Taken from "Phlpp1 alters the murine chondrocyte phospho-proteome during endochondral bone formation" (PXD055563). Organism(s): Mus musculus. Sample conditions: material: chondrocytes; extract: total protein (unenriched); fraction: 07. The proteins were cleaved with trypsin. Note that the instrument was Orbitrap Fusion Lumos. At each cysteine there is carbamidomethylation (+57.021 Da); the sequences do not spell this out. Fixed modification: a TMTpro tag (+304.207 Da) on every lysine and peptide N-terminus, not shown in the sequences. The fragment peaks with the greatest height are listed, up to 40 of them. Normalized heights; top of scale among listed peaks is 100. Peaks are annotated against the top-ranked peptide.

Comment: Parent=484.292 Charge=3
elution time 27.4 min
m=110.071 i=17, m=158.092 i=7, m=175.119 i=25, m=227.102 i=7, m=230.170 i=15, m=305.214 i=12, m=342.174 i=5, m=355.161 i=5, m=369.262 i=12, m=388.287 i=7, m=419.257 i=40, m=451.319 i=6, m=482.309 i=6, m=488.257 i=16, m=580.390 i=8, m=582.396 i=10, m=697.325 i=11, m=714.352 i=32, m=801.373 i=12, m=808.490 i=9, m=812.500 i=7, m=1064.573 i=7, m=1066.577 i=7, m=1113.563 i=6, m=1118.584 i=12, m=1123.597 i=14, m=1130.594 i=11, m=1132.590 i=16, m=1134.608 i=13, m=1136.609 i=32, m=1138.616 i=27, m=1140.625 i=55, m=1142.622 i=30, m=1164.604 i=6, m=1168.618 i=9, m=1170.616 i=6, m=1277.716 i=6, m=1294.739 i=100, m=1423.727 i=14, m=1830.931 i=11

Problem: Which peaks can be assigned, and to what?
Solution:
158.092: y1-NH3
175.119: y1
305.214: whole tag
369.262: b1²⁺
482.309: b3²⁺
488.257: y4
697.325: y6-NH3
714.352: y6

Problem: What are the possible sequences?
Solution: KPEQGQR (probable, 85%); another sequence or form (outside chance, 15%)

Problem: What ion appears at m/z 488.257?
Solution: That's y4 at m/z 488.257, in other words the last 4 residues (QGQR), charge 1+.

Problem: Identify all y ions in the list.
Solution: y1, y4 and y6.

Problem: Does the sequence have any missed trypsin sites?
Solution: None present.

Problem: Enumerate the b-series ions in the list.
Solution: b1 and b3.